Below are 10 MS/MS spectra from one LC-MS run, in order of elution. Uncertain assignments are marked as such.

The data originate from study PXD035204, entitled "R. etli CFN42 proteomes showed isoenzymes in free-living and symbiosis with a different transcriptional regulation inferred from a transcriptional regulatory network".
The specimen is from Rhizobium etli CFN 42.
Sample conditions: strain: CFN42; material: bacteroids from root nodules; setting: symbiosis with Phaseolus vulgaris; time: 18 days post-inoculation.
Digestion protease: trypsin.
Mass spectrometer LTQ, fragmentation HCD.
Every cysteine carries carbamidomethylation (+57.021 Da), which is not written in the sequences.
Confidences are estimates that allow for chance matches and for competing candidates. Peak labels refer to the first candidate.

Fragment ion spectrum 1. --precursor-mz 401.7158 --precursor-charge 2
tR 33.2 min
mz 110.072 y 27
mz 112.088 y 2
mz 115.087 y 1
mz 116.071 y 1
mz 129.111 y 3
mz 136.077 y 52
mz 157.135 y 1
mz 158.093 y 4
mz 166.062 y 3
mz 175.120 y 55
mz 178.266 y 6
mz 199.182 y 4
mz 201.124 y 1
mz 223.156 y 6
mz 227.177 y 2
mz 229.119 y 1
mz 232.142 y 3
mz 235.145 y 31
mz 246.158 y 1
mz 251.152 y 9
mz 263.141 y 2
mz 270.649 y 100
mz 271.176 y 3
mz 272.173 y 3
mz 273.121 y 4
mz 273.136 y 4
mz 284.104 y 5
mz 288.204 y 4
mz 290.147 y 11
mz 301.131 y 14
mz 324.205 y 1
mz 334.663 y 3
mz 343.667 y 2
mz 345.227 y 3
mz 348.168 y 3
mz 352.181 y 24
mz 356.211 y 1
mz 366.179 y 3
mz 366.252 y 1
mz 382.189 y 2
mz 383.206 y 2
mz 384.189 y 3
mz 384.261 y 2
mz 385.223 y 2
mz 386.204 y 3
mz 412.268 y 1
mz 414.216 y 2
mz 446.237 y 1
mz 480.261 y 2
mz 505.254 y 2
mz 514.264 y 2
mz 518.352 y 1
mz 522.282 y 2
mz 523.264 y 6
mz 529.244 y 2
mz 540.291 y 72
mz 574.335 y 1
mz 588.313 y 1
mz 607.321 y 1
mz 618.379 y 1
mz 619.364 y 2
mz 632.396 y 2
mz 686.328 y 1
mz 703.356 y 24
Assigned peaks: no assignments
ID: unknown

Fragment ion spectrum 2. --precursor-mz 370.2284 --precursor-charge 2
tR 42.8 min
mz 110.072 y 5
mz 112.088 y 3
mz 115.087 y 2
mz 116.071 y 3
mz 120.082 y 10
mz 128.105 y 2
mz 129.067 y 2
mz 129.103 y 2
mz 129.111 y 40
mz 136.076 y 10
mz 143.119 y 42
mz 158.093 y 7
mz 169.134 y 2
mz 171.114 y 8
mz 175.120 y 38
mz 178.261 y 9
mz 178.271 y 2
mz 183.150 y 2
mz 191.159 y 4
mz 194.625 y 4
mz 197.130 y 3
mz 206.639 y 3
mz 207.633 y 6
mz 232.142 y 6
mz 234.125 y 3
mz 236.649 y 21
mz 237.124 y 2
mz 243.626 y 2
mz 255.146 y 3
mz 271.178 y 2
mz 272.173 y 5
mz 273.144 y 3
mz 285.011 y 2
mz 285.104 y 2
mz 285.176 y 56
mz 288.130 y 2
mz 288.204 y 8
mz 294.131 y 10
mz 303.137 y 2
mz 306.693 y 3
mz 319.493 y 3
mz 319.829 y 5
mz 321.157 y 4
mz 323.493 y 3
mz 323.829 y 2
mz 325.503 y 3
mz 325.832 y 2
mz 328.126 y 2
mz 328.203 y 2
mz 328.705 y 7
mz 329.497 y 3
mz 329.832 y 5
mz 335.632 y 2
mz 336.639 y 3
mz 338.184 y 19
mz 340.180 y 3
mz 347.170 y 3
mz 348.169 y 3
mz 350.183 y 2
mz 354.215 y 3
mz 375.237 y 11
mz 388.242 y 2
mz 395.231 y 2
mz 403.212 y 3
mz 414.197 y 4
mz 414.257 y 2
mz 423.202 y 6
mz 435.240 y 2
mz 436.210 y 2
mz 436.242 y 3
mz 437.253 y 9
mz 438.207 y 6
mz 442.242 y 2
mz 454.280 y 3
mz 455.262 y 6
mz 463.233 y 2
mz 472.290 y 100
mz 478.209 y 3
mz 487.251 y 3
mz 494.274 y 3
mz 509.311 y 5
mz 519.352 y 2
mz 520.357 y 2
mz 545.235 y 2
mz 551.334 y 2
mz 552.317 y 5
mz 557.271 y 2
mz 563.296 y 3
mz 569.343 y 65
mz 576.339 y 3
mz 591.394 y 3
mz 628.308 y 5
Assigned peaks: y1 (175.120), y2 (288.204), y3 (375.237), y4 (472.290), y4^2 (236.649), y5 (569.343), y5^2 (285.176), b2 (171.114), y1-NH3 (158.093), y2-NH3 (271.178), y4-H2O (454.280), y4-NH3 (455.262), y5-H2O (551.334), y5-NH3 (552.317), a2 (143.119), internal-VP-CO (169.134), internal-VP (197.130), internal-PPSI (395.231), Imm-R-NH3 (112.088)
ID: AVPPSIR - 0.85
Modifications: none; Error: +4.6 ppm; Backbone bonds with an ion: 5 of 6

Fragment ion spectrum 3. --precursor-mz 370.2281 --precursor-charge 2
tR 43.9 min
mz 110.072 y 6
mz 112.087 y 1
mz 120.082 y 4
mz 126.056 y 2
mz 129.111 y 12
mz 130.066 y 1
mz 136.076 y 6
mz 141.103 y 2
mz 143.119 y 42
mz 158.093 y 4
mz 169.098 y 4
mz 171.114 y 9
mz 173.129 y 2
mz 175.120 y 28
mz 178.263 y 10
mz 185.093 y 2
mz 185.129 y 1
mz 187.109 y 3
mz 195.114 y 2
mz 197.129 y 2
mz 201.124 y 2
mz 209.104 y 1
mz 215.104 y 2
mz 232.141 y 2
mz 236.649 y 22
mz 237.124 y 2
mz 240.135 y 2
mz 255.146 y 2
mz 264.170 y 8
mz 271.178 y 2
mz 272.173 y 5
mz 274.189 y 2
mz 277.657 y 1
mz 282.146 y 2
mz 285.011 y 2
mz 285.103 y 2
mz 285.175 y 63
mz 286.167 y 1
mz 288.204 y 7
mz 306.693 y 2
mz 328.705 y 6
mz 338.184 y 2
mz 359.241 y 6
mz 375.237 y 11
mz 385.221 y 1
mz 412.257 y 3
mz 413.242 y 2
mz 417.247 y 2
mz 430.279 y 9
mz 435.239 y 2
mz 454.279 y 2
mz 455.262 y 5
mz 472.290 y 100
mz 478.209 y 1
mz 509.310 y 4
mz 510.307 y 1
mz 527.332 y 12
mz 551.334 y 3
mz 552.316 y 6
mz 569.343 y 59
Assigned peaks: y1 (175.120), y2 (288.204), y3 (375.237), y4 (472.290), y4^2 (236.649), y5 (569.343), y5^2 (285.175), b2 (171.114), y1-NH3 (158.093), y2-NH3 (271.178), y4-H2O (454.279), y4-NH3 (455.262), y5-H2O (551.334), y5-NH3 (552.316), a2 (143.119), internal-SI-CO (173.129), internal-PS (185.093), internal-PP (195.114), internal-VP (197.129), internal-SI (201.124), internal-PPS (282.146), Imm-R-NH3 (112.087)
ID: AVPPSIR - 0.85
Modifications: none; Error: +3.8 ppm; Backbone bonds with an ion: 5 of 6

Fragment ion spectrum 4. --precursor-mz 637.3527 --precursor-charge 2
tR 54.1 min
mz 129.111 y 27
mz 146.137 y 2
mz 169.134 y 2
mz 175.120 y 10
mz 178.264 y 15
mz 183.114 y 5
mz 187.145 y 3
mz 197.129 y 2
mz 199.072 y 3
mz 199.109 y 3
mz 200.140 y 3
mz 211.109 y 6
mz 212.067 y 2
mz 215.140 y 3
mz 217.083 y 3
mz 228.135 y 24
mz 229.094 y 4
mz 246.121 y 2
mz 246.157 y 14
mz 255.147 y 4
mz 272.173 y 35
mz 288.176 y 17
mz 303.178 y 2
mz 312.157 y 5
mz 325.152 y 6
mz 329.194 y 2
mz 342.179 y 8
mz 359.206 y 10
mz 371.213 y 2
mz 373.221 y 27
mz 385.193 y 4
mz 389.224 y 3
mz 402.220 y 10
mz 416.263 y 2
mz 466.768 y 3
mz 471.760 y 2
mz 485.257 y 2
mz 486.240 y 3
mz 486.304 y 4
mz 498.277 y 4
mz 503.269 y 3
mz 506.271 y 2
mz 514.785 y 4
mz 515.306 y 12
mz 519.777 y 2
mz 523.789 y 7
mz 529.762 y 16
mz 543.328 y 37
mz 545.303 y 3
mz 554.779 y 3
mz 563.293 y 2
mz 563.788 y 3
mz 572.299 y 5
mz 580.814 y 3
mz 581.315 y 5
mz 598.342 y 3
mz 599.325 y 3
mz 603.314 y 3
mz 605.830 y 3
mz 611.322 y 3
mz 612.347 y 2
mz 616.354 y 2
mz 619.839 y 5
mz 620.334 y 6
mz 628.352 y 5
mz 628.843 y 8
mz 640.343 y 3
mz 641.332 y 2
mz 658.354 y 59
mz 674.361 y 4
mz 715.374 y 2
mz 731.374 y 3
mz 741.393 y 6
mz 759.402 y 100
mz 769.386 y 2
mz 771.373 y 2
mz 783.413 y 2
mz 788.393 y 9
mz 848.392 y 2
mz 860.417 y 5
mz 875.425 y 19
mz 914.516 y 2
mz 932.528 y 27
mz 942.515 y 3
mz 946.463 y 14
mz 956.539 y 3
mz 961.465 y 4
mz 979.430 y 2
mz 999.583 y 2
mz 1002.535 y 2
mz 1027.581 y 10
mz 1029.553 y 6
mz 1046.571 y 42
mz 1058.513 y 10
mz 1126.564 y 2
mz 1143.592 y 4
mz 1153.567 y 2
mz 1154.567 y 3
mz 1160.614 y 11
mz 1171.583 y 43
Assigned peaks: no assignments
ID: no confident match
Seems to contain ions of: ESLASNEELQR (2+), giving y1 (175.120), b2 (217.083), y2 (303.178), y3 (416.263), y4 (545.303), y6 (788.393), y7 (875.425), y8 (946.463)

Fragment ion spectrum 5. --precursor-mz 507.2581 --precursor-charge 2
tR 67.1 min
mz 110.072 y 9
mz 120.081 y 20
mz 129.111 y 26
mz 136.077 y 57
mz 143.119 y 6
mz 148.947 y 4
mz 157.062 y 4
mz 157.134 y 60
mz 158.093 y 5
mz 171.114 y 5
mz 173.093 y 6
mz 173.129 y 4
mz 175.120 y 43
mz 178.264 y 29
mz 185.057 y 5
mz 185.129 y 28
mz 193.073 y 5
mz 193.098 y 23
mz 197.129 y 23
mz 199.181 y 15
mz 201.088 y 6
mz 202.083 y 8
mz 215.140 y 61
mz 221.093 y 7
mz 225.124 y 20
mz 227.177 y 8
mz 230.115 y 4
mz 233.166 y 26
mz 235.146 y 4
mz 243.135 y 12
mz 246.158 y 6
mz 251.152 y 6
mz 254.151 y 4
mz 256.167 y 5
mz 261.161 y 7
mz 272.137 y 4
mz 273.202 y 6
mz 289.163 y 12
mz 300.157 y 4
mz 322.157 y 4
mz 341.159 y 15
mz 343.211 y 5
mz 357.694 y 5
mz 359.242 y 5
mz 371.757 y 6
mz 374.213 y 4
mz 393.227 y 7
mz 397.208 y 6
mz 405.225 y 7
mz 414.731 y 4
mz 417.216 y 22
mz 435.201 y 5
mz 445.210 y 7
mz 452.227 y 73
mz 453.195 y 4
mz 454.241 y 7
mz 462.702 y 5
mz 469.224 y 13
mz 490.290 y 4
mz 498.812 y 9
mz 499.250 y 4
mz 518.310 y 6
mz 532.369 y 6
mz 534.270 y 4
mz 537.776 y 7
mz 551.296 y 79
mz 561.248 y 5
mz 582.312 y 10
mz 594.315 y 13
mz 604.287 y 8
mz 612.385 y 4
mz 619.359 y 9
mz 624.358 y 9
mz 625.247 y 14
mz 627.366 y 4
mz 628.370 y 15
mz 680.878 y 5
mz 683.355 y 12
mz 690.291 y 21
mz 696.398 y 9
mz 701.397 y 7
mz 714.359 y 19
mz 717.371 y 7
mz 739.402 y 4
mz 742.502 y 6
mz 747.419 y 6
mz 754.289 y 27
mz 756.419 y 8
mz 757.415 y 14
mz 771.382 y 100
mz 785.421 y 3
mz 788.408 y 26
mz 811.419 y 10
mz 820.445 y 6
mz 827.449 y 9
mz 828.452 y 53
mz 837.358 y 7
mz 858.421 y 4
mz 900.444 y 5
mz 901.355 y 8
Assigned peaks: y1 (175.120), y2 (289.163), y3 (452.227), y4 (551.296), y5 (714.359), y6 (771.382), b2 (243.135), b3 (300.157), y1-NH3 (158.093), y2-NH3 (272.137), y3-NH3 (435.201), y4-NH3 (534.270), b2-H2O (225.124), b4-H2O (445.210), a2 (215.140), Imm-Y (136.077)
ID: ELGYVYNR - 0.99
Modifications: none; Error: +3.8 ppm; Backbone bonds with an ion: 6 of 7

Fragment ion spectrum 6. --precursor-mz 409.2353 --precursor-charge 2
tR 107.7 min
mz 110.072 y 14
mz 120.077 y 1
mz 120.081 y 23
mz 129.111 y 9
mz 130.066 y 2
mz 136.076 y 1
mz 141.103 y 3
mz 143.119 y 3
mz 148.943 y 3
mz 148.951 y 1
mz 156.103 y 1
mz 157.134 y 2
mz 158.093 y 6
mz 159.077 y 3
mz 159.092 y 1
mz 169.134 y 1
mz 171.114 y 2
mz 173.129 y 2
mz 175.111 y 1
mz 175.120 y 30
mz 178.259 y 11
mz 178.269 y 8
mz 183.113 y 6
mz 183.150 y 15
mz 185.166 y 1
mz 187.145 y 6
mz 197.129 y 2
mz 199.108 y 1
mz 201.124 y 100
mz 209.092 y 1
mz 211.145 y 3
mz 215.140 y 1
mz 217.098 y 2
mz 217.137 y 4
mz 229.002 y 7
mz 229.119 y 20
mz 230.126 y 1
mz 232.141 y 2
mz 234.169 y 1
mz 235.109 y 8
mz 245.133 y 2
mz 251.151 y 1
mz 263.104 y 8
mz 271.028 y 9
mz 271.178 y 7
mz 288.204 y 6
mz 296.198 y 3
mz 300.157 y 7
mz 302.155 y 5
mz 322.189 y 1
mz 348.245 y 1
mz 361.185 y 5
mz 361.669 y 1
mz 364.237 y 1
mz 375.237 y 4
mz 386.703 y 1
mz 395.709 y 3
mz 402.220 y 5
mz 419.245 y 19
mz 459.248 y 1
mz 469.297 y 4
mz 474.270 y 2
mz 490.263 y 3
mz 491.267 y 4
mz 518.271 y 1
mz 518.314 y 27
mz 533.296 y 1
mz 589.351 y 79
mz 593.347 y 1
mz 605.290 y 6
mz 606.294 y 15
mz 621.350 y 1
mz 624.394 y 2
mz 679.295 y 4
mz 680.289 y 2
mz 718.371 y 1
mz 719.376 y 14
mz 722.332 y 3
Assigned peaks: y1 (175.120), y2 (288.204), y3 (419.245), y4 (518.314), y5 (589.351), b2 (229.119), b3 (300.157), y1-NH3 (158.093), y2-NH3 (271.178), y3-NH3 (402.220), y4-NH3^2 (251.151), a2 (201.124), internal-AV-CO (143.119), internal-AV (171.114), internal-ML-CO (217.137), internal-ML (245.133), internal-AVM (302.155)
ID: DLAVMLR - 0.85
Modifications: none; Error: +4.0 ppm; Backbone bonds with an ion: 5 of 6

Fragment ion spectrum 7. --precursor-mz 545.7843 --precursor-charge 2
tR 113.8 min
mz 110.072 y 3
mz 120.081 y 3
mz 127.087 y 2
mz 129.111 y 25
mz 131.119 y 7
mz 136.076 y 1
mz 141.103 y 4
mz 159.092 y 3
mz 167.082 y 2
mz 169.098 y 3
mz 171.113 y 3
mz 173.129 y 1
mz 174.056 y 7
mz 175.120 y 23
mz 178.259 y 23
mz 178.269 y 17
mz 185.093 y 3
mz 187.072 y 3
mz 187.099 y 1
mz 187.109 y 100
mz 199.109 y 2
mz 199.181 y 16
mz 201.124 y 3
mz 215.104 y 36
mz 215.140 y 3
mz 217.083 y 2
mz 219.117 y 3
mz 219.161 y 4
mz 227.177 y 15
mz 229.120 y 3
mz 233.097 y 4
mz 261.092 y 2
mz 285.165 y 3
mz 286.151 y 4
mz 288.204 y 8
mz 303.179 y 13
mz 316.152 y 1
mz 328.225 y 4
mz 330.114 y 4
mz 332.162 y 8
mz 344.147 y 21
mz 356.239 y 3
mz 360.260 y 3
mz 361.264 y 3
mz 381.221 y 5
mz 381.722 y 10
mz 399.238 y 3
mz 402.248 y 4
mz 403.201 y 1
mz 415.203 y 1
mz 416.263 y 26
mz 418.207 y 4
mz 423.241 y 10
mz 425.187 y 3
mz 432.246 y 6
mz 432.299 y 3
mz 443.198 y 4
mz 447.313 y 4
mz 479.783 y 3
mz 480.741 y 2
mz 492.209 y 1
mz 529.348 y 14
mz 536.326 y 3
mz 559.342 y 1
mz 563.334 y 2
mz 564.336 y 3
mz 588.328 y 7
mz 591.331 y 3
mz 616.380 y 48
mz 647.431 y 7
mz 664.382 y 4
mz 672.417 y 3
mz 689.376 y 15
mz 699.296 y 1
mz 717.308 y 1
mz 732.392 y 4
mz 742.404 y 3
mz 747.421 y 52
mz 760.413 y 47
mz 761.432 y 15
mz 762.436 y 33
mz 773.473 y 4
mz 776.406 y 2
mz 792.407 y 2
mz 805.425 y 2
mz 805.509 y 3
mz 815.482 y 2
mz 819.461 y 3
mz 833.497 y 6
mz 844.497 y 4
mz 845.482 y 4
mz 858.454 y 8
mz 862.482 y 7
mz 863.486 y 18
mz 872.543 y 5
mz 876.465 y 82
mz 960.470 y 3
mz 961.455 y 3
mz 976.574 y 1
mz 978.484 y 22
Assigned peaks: y1 (175.120), y2 (303.179), y3 (416.263), y4 (529.348), y5 (616.380), y6 (747.421), y7 (876.465), b2 (215.104), b3 (344.147), y2-NH3 (286.151), y3-NH3 (399.238), y7-H2O (858.454), a2 (187.109), a3 (316.152), internal-SL-CO (173.129), internal-SL (201.124), internal-VE (229.120), internal-EM-CO (233.097), internal-EM (261.092)
ID: DVEMSLLQR - 0.99
Modifications: none; Error: +4.8 ppm; Backbone bonds with an ion: 7 of 8
Another precursor seems to contribute: LLTPTFIQR (2+), giving b2 (227.177), b3 (328.225), y4 (563.334), y5 (664.382), y6 (761.432), y7 (862.482)

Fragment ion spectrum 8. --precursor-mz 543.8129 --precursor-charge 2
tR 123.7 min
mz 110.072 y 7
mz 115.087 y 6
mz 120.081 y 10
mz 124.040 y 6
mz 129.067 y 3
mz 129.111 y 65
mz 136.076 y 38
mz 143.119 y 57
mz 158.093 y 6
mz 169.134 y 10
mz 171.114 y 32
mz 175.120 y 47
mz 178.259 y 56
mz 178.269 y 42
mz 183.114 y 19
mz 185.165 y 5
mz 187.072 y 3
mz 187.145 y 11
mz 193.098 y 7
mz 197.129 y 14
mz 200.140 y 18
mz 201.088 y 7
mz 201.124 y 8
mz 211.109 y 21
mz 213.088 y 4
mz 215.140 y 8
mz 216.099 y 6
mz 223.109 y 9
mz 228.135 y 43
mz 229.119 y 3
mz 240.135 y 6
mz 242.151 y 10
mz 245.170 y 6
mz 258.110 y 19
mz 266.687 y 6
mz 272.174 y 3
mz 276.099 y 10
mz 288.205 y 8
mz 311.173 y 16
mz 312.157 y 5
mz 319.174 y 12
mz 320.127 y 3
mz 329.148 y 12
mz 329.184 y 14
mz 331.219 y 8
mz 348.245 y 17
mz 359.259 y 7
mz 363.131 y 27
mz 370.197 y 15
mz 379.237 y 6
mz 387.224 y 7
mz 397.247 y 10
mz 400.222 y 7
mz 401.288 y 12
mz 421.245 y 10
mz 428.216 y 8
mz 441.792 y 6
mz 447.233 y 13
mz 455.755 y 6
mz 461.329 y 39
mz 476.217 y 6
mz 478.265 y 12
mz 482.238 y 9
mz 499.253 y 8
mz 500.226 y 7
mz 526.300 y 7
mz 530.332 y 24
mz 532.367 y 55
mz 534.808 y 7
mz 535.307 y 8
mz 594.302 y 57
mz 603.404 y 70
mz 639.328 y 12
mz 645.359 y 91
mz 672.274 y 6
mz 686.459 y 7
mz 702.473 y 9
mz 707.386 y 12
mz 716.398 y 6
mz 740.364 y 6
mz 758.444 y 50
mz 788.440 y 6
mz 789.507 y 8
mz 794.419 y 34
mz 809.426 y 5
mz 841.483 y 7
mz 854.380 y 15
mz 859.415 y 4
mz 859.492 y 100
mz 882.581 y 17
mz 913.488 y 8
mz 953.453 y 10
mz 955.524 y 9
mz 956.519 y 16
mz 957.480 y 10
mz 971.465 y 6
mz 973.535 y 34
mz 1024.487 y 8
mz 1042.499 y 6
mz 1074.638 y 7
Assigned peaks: y1 (175.120), y2 (288.205), y3 (401.288), y4 (530.332), y5 (645.359), y6 (758.444), y7 (859.492), y8 (973.535), b2 (228.135), b3 (329.184), y1-NH3 (158.093), y7-H2O (841.483), y7-H2O^2 (421.245), y8-H2O (955.524), y8-H2O^2 (478.265), b2-NH3 (211.109), b3-H2O (311.173), b3-NH3 (312.157), a2 (200.140), prec-H2O^2 (534.808), prec-H2O^2 iso1 (535.307)
ID: LNTLDEILR - 0.99
Modifications: none; Error: +2.9 ppm; Backbone bonds with an ion: 8 of 8

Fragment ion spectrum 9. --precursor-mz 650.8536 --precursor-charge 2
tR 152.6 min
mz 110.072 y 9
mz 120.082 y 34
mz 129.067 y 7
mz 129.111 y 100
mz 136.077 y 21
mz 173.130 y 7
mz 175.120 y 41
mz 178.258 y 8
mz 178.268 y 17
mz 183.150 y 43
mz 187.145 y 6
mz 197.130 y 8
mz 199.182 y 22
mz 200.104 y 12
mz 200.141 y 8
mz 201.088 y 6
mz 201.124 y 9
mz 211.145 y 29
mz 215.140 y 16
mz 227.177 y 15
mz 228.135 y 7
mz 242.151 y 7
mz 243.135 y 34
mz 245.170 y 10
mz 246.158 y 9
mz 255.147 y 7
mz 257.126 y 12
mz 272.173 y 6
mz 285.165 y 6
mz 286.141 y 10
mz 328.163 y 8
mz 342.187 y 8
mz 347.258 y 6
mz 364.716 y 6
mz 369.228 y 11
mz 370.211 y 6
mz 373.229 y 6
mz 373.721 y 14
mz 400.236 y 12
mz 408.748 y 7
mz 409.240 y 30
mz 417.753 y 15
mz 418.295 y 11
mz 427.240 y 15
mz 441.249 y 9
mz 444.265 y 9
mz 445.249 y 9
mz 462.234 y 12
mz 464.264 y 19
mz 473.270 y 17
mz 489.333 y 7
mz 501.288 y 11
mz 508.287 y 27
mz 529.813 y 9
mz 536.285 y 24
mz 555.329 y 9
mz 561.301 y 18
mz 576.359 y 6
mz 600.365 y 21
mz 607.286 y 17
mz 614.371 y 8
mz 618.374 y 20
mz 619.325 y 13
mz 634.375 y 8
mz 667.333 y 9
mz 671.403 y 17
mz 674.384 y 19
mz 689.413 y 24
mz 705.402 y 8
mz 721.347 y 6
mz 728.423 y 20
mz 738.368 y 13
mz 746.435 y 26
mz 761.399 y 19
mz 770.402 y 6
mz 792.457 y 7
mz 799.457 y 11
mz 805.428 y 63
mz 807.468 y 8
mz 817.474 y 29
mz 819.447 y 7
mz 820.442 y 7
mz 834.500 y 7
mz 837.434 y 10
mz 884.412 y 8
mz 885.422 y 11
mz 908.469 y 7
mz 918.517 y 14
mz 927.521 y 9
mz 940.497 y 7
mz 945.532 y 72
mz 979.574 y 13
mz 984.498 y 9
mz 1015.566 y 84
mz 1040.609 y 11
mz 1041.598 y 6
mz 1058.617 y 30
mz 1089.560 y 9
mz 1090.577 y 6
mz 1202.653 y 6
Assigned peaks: y1 (175.120), y2 (246.158), y4 (462.234), y5 (561.301), y6 (674.384), y7 (805.428), y8 (918.517), y9 (1015.566), y9^2 (508.287), b3 (286.141)
ID: DGIPIMLVSEAR - 0.98
Modifications: none; Error: +5.4 ppm; Backbone bonds with an ion: 8 of 11

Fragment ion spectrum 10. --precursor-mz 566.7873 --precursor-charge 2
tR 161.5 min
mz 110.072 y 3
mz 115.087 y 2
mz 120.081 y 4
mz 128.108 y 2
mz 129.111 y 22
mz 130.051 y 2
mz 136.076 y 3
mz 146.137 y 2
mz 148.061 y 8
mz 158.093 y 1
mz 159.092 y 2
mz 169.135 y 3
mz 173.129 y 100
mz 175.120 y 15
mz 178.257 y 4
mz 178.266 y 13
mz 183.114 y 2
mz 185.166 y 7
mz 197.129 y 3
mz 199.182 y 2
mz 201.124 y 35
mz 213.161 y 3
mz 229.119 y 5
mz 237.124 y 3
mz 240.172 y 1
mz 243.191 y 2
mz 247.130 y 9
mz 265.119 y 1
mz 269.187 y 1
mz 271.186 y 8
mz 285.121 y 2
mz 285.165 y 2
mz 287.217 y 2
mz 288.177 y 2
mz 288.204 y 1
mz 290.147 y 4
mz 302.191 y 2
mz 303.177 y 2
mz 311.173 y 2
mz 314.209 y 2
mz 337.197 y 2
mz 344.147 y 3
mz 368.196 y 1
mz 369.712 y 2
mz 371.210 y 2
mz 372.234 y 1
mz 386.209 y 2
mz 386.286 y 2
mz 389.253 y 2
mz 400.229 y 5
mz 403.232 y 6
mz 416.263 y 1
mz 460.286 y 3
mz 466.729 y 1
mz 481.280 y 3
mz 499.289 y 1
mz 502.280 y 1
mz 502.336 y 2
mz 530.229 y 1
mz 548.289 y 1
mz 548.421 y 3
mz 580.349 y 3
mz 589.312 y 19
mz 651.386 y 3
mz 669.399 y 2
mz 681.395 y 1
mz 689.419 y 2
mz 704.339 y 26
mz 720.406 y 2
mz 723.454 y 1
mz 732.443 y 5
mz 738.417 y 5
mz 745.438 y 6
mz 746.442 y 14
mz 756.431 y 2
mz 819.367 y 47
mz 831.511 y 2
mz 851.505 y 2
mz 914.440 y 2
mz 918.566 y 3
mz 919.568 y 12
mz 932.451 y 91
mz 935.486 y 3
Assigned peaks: y1 (175.120), y2 (290.147), y3 (403.232), y4 (589.312), y5 (704.339), y6 (819.367), y7 (932.451), y7^2 (466.729), b2 (201.124), b3 (314.209), y1-NH3 (158.093), y3-NH3 (386.209), y7-H2O (914.440), b2-H2O (183.114), a2 (173.129), internal-LD (229.119), internal-LDD (344.147), internal-LDDW (530.229), Imm-W (159.092)
ID: SILDDWLDR - 0.99
Modifications: none; Error: +3.5 ppm; Backbone bonds with an ion: 7 of 8